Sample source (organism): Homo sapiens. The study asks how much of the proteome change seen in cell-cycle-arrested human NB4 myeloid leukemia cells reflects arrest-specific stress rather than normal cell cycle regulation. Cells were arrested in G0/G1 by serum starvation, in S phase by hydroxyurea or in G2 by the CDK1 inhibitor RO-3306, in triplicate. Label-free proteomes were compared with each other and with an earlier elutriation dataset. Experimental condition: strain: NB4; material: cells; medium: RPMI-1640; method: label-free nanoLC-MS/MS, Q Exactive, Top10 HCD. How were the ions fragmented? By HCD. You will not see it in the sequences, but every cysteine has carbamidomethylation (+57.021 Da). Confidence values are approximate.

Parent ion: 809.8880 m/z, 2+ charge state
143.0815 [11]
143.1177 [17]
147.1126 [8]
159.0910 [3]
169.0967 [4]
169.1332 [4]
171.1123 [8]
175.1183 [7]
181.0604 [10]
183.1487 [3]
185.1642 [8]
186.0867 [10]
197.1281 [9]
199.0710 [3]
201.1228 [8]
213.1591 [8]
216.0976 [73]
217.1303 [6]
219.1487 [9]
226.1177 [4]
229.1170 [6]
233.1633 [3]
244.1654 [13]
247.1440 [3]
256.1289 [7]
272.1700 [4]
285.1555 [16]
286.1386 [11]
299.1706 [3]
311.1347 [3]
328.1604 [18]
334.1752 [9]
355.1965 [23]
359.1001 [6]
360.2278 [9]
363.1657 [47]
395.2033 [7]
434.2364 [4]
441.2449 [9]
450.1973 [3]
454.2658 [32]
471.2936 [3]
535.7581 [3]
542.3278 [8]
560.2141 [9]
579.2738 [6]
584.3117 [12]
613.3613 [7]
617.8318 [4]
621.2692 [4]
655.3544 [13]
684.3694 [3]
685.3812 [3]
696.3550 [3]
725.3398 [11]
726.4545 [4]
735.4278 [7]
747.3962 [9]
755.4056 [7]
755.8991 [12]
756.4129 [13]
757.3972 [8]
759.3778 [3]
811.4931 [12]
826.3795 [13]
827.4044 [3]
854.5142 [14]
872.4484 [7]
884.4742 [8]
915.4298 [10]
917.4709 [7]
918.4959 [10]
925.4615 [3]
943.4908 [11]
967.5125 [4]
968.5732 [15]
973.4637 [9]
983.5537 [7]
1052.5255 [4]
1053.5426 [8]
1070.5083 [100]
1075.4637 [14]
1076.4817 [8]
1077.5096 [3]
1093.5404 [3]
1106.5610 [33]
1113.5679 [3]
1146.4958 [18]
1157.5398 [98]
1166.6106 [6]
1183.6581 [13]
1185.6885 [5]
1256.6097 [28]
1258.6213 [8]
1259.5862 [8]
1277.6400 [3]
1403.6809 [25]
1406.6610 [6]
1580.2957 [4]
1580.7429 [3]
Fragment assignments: 175.1183 [y_1] | 199.0710 [b_2-NH3] | 216.0976 [b_2] | 334.1752 [int(FVS)] | 363.1657 [b_3] | 395.2033 [y_3] | 535.7581 [y_9++] | 579.2738 [y_10++] | 725.3398 [y_6] | 826.3795 [y_7] | 973.4637 [y_8] | 1070.5083 [y_9] | 1157.5398 [y_10] | 1256.6097 [y_11] | 1403.6809 [y_12]
Matches:
#1 SQFVSPFTGCIYGR [99%]
Modifications: only the fixed ones
Elemental formula: C73H107N19O21S
Theoretical neutral mass: 1617.7610 Da
Share of listed intensity explained: 39%
Backbone bonds with an ion: 9 of 13
Species: Homo sapiens
Precursor neutral mass: 1617.761 Da